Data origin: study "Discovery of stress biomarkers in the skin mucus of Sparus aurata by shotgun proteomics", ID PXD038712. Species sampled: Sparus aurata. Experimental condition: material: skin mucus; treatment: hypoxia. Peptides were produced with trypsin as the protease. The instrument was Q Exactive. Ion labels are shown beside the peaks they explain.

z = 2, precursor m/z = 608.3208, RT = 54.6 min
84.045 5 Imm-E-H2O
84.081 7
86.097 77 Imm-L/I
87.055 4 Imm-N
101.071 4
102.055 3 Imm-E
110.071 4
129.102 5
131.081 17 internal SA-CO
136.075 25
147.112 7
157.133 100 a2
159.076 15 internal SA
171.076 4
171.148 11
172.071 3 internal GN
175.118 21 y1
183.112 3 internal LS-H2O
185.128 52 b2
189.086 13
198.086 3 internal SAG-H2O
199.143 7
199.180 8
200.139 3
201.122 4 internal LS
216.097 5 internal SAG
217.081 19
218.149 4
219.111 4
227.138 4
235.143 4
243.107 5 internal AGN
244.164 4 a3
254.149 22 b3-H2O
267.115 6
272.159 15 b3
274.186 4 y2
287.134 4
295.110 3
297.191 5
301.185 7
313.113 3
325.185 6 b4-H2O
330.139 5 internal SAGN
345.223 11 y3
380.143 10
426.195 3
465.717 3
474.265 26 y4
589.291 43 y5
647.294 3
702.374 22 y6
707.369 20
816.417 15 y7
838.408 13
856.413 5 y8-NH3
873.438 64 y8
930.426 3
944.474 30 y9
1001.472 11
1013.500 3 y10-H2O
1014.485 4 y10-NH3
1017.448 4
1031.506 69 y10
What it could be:
1. ALSAGNIDEAVR: 99%
Mods: none
Chemical formula: C50H86N16O19
Theoretical neutral mass: 1214.6255 Da
Intensity explained: 74%
Bonds covered: 10 of 11
Source protein: Stress-induced-phosphoprotein 1 (STIP1, A0A671U2K8)
Protein positions: 42-53
Protein's organism: Sparus aurata
Probably co-isolated: SEYMVGSYGPK [z=2] - y1 147.112 | b2 217.081 | y3 301.185 | b3 380.143 | y7 707.369 | y8 838.408 | y9 1001.472